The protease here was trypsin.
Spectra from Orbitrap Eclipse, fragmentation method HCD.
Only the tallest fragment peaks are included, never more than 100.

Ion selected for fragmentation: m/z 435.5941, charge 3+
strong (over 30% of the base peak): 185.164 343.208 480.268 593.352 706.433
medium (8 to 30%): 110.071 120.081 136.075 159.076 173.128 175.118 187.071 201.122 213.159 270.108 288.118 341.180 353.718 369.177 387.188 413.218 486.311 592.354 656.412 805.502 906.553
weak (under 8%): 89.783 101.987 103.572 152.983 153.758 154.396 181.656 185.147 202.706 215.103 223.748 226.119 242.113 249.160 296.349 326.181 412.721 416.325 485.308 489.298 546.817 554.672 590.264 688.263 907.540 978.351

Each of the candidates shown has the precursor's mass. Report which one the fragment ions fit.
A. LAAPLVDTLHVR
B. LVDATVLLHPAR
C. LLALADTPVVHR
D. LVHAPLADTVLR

B
A count of matched b and y ions gives 1 for A, 11 for B, 1 for C and 3 for D.

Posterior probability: 0.99
Annotated peaks: 110.071 = immonium H | 159.076 = internal DA-CO | 173.128 = internal TV-CO | 175.118 = y1 | 185.164 = a2 | 187.071 = internal DA | 201.122 = internal TV | 213.159 = b2 | 215.103 = internal VD | 270.108 = internal DAT-H2O | 288.118 = internal DAT | 326.181 = y3-NH3 | 343.208 = y3 | 353.718 = y6++ | 387.188 = internal VDAT | 480.268 = y4 | 489.298 = y9++ | 546.817 = y10++ | 593.352 = y5 | 706.433 = y6 | 805.502 = y7 | 906.553 = y8